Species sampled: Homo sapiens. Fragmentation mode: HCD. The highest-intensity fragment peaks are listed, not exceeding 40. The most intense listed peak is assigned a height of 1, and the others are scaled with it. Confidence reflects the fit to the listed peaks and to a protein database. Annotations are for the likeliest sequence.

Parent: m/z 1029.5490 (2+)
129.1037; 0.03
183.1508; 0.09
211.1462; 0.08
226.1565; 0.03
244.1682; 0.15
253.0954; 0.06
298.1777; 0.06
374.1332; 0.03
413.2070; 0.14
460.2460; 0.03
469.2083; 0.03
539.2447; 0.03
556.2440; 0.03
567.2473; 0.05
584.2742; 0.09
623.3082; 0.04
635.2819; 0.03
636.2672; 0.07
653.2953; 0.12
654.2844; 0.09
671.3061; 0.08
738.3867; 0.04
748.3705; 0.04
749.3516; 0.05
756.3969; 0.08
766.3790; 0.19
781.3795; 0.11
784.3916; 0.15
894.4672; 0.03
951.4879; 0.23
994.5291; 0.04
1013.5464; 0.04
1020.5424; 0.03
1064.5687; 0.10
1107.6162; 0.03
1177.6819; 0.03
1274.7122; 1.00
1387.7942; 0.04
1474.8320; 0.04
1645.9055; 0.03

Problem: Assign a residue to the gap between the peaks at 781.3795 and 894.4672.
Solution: The separation is 113.0877, consistent with leucine or isoleucine (L/I) at residue mass 113.0841.

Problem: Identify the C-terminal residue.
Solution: Lysine (K).

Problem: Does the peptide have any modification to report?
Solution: No.

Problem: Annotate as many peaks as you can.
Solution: 244.1682 is y2 +PK, 460.2460 is y4 +SE, 623.3082 is y5 +Y, 781.3795 is y7 +GT, 894.4672 is y8 +L, 951.4879 is y9 +G, 1064.5687 is y10 +I, 1274.7122 is y12 +PI, 1387.7942 is y13 +I, 1474.8320 is y14 +S, 1645.9055 is y16 +GN, 211.1462 is b2 +PL, 298.1777 is b3 +S, 413.2070 is b4 +D, 584.2742 is b6 +GN, 671.3061 is b7 +S, 784.3916 is b8 +I, 994.5291 is b10 +PI, 1107.6162 is b11 +I, 129.1037 is y1-H2O, 226.1565 is y2-H2O, 567.2473 is b6-NH3, 653.2953 is b7-H2O, 654.2844 is b7-NH3, 766.3790 is b8-H2O, 183.1508 is a2, 756.3969 is a8, 1020.5424 is precursor-H2O 2+, 374.1332 is int(SDGN)

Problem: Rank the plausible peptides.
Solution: PLSDGNSIPIIGLGTYSEPK (0.99)